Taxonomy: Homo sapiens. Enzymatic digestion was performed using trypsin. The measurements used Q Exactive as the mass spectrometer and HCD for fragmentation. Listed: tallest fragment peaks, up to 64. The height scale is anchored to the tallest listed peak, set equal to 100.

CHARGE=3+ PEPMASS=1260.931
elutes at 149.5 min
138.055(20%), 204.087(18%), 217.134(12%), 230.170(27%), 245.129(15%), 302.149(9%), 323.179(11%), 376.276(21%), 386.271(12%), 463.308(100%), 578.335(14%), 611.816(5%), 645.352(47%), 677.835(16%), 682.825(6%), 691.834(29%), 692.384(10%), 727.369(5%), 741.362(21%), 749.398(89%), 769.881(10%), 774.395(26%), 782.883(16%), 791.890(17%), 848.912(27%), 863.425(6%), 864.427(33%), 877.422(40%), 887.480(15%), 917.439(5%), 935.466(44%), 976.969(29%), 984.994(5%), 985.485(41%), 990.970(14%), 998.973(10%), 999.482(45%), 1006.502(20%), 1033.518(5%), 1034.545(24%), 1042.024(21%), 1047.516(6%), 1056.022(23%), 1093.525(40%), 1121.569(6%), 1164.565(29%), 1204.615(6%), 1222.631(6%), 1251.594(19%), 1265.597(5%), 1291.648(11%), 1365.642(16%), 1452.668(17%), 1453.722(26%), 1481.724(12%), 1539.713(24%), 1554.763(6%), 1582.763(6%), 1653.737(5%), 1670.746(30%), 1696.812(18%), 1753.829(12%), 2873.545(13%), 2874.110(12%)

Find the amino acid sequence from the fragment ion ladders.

The 3+ precursor at m/z 1260.931 corresponds to a neutral mass of 3779.771 Da.

y ions: C-terminus first, starting mass water plus a proton (19.018):
y1 376.276: +357.258 = K(+229.16)
y2 463.308: +87.032 = S
y3 578.335: +115.027 = D
y4 692.384: +114.049 = N
y5 749.398: +57.014 = G
y6 864.427: +115.029 = perhaps D
y7 935.466: +71.039 = A
y8 1006.502: +71.036 = A
y9 1093.525: +87.023 = S
y10 1164.565: +71.040 = A
y11 1251.594: +87.029 = S
y12 1365.642: +114.048 = N
y13 1452.668: +87.026 = S
y14 1539.713: +87.045 = S
y15 1670.746: +131.033 = M
Spacing between the final y ion and MH+: 2110.03 = a stretch that the mass alone does not identify

The b series is read from the N-terminus and starts from a proton (1.007):
b1 386.271: +385.264 = R with the terminal +229.16
b 645.352: +259.081 = perhaps C(+57.02) + V, or M + Q (order unknown)
b 774.395: +129.043 = E
b 887.480: +113.085 = L/I
b 1034.545: +147.065 = F
b 1121.569: +87.024 = S
b 1222.631: +101.062 = T
b 1481.724: +259.093 = perhaps C(+57.02) + V, or M + Q (order unknown)
b 1582.763: +101.039 = T
b 1696.812: +114.049 = N
b 1753.829: +57.017 = G

The complement of y 1670.746 lies 357.21 from b 1753.829: a stretch that the mass alone does not identify

These steps get as far as [TMT6plex]-R[gap 259.081]ELFST[gap 259.093]TNG[gap 357.21]MSSNSASAA[gap 115.029]GNDSK[TMT6plex], leaving the gaps open. L = Leu or Ile.

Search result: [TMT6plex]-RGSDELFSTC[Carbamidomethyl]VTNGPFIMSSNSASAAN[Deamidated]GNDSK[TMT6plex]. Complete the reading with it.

GSD accounts for the 259.081 gap (calc. 259.080).
C[Carbamidomethyl]V accounts for the 259.093 gap (calc. 259.099).
PFI accounts for the 357.21 gap (calc. 357.205).
N[Deamidated] accounts for the 115.029 gap (calc. 115.027).
Whole peptide: calculated 3779.777 Da, measured 3779.771.

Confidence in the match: firm, 99%
Fragment ions:
463.31  y2+
749.40  y5+
645.35  b4+
999.48  b16++
935.47  y7+
877.42  b14++
1093.53  y9+
864.43  y6+
1670.75  y15+
1164.57  y10+
691.83  b10++
848.91  b13++
230.17  intact tag
1453.72  a11+
774.40  b5+
1539.71  y14+
1034.55  b7+
1056.02  b17++
376.28  y1+
741.36  b11++
1006.50  y8+
1251.59  y11+
1696.81  b13+
1452.67  y13+
791.89  b12++
1365.64  y12+
782.88  b12-H2O++
887.48  b6+
245.13  int PF
578.34  y3+
990.97  b16-NH3++
217.13  int PF-CO
386.27  b1+
1481.72  b11+
1753.83  b14+
323.18  b4++
692.38  y4+
302.15  int GPF
1047.52  b17-NH3++
1582.76  b12+
1222.63  b9+
1121.57  b8+
682.83  b10-H2O++
1204.62  b9-H2O+
1653.74  y15-NH3+
1265.60  b21++
611.82  b9++